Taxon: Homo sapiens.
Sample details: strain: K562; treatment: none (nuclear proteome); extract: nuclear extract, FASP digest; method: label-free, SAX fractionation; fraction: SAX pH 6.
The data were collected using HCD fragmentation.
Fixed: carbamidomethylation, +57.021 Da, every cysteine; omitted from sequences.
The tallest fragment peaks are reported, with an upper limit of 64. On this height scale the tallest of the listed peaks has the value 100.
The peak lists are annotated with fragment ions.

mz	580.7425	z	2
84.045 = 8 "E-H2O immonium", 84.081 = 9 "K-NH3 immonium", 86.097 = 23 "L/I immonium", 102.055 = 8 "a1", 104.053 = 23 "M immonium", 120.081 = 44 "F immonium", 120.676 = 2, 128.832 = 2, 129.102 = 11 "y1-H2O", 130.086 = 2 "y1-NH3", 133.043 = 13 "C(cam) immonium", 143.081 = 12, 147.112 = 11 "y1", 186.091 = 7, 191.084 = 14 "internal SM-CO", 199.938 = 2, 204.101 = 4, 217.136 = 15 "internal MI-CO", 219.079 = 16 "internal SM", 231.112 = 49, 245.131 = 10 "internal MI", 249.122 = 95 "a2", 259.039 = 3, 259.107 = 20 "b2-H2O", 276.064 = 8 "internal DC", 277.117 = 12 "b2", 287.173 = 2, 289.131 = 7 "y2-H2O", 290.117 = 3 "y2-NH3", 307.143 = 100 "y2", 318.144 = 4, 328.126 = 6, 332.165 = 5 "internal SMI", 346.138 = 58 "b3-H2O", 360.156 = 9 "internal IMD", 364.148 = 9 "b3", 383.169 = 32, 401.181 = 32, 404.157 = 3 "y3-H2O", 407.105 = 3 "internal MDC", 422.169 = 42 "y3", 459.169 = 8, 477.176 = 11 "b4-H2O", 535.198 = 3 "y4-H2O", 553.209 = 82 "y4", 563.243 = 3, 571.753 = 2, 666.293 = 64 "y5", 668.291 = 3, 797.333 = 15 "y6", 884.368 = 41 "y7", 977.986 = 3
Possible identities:
1. EFSMIMDCK, 99%
Error: -0.6 ppm | Bonds covered: 7 of 8 | Neutral mass: 1159.470 Da | Residues the ladder does not order: E1-F2